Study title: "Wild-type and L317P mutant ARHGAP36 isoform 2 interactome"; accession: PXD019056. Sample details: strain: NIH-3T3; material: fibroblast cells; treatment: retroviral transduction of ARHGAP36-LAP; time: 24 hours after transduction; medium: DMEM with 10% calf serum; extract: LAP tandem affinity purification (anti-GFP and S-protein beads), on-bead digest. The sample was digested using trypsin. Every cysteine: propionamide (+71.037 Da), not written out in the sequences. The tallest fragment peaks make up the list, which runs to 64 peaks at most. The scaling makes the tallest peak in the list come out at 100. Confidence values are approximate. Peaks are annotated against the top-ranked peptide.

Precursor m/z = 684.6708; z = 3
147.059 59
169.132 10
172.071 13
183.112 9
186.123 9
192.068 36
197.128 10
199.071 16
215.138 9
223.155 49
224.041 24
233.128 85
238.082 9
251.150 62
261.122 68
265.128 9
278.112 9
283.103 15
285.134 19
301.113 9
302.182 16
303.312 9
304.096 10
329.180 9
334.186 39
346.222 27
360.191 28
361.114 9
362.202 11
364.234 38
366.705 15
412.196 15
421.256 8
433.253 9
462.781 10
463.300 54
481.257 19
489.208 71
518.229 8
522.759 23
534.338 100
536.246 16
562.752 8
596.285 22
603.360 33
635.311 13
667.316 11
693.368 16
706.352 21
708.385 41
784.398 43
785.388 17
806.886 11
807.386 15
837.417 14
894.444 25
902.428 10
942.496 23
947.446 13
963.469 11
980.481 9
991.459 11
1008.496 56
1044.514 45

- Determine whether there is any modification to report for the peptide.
  No modification to report.

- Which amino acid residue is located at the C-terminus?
  That is alanine (A).

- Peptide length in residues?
  A total of 18 residues.

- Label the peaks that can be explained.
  [(489.208, "y4"), (784.398, "y7"), (947.446, "y8"), (1044.514, "y9"), (522.759, "y9++"), (251.150, "b2"), (364.234, "b3"), (463.300, "b4"), (534.338, "b5"), (708.385, "b6"), (837.417, "b7"), (894.444, "b8"), (1008.496, "b9"), (667.316, "y6-H2O"), (346.222, "b3-H2O"), (991.459, "b9-NH3"), (223.155, "a2"), (169.132, "internal VP-CO"), (172.071, "internal GN"), (197.128, "internal VP"), (233.128, "internal PY-CO"), (261.122, "internal PY"), (283.103, "internal EGN-H2O"), (285.134, "internal HF"), (301.113, "internal EGN"), (304.096, "internal CE"), (334.186, "internal PVH"), (360.191, "internal PYV"), (361.114, "internal CEG"), (433.253, "internal VPVH"), (481.257, "internal PVHF"), (596.285, "internal PVHFD"), (693.368, "internal PYVPVH")]

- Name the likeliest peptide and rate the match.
  1) HIIVACEGNPYVPVHFDA - secure, 99%

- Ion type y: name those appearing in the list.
  y4, y7, y8 and y9.

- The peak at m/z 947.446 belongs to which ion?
  Ion: y8. m/z: 947.446. Corresponds to the last 8 residues (YVPVHFDA), charge 1+.